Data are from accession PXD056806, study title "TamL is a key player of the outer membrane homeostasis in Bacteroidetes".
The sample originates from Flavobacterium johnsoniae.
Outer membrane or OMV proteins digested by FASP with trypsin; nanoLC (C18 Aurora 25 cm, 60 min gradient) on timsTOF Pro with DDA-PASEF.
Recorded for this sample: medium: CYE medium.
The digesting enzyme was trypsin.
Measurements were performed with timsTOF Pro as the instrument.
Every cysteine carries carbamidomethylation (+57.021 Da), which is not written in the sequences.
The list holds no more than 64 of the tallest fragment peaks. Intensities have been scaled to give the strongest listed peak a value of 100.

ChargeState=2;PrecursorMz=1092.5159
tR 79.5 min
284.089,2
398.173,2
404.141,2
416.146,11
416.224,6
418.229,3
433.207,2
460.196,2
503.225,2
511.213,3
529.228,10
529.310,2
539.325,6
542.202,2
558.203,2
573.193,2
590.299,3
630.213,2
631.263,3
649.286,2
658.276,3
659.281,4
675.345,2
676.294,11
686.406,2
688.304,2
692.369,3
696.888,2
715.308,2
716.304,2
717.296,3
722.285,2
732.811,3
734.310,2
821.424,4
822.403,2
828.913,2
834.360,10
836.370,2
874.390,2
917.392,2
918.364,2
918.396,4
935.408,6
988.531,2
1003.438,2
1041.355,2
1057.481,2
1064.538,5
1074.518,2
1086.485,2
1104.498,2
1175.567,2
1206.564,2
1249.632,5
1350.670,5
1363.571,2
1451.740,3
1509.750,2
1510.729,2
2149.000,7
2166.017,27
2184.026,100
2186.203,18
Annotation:
y4 416.22
y5 529.31
y6 692.37
y7 821.42
y10 1249.63
y11 1350.67
y12 1451.74
b4 416.15
b5 529.23
b6 676.29
b8 834.36
b9 935.41
y6-NH3 675.35
b3-NH3 284.09
b5-H2O 511.21
b6-H2O 658.28
b7-H2O 715.31
b9-H2O 917.39
b9-NH3 918.40
p 2184.03
int. DLFG 433.21
Shortlist: {"NADDLFGTTWELEYISGPR": "high"}
Modified residues: none
Molecular formula: C98H142N24O33
Monoisotopic mass: 2183.0171 Da
Precursor error: +0.1 ppm
Backbone bonds with an ion: 10 of 18
From protein: DUF306 domain-containing protein (Fjoh_0275, A5FNB6)
Order not shown by the fragments: N1-D4, W10-L12, S16-R19